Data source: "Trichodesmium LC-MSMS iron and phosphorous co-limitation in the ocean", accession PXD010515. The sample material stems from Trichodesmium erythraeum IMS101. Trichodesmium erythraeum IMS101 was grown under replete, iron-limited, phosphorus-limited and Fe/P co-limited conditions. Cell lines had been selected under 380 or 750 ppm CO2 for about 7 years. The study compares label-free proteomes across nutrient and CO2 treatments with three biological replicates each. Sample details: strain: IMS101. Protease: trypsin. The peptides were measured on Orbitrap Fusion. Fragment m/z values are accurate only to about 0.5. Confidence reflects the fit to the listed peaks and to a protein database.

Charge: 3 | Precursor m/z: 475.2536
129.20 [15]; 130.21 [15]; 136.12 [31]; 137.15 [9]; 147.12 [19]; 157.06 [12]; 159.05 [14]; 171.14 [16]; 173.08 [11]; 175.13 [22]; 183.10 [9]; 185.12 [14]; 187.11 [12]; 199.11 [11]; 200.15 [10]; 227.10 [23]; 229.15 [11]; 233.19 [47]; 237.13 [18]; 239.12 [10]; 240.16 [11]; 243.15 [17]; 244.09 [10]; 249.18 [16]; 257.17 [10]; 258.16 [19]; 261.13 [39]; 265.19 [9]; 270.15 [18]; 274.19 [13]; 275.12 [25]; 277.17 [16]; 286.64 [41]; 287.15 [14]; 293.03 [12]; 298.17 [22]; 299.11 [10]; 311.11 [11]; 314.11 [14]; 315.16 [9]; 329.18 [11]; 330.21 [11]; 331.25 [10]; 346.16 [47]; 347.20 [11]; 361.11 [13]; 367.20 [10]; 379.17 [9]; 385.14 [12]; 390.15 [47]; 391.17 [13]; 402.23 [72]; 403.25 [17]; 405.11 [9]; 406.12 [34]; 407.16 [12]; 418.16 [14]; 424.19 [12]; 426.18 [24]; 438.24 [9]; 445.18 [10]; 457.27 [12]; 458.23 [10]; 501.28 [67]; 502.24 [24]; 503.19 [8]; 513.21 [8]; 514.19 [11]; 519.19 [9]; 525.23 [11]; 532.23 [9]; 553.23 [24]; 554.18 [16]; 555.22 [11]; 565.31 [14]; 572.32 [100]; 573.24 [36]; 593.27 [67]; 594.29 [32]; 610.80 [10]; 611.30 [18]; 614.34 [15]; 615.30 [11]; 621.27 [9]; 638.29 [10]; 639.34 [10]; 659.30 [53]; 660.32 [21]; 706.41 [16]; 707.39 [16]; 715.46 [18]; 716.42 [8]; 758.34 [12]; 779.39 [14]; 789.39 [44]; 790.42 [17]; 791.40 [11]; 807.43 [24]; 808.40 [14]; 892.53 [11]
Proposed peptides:
* FLEYLVSPEAQK 99%
Mods: none
Chemical formula: C67H102N14O20
Calculated monoisotopic mass: 1422.7395 Da
Share of listed intensity explained: 32%
Bond coverage: 9 of 11
Neutral mass: 1422.739 Da
Peak identities:
| m/z | ion |
|---|---|
| 572.32 | y5 |
| 659.30 | y6 |
| 390.15 | b3 |
| 233.19 | a2 |
| 346.16 | y3 |
| 286.64 | y5^2+ |
| 261.13 | b2 |
| 573.24 | y5 iso1 |
| 136.12 | Imm-Y |
| 275.12 | y2 |
| 553.23 | b4 |
| 660.32 | y6 iso1 |
| 147.12 | y1 |
| 258.16 | y2-NH3 |
| 243.15 | b2-H2O |
| 391.17 | b3 iso1 |
| 758.34 | y7 |
| 329.18 | y3-NH3 |
| 257.17 | y2-H2O |